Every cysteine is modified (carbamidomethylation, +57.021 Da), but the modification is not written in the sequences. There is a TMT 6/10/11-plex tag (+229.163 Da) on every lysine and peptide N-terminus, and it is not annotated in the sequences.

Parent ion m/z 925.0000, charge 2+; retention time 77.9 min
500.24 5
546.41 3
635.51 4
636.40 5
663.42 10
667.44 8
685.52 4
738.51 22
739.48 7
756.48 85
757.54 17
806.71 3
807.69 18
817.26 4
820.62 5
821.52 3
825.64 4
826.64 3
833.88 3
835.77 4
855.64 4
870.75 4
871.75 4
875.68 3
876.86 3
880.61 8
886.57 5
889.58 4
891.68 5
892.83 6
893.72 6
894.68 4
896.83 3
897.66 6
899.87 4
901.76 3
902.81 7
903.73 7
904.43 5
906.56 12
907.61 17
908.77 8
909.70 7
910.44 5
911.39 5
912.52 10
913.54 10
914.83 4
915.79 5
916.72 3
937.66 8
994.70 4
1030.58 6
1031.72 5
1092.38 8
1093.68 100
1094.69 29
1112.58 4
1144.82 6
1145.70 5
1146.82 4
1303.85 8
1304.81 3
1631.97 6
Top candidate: ETYNSLGVPIGATVQA [0.80]
Matched peaks: 1093.68 = b8; 756.48 = y8; 738.51 = y8-H2O; 757.54 = y8 M+1; 912.52 = y10; 937.66 = b6; 1303.85 = b10; 1631.97 = b14; 855.64 = y9; 994.70 = b7; 546.41 = y6; 1304.81 = b10 M+1

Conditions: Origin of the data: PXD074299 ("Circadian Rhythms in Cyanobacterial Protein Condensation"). Taxonomy: Synechococcus elongatus PCC 7942 = FACHB-805. Sample details: strain: PCC 7942; time: dawn; extract: insoluble pellet fraction. For digestion, trypsin was used. Acquired on Orbitrap Fusion Lumos with CID. Fragment tolerance: 0.5 m/z.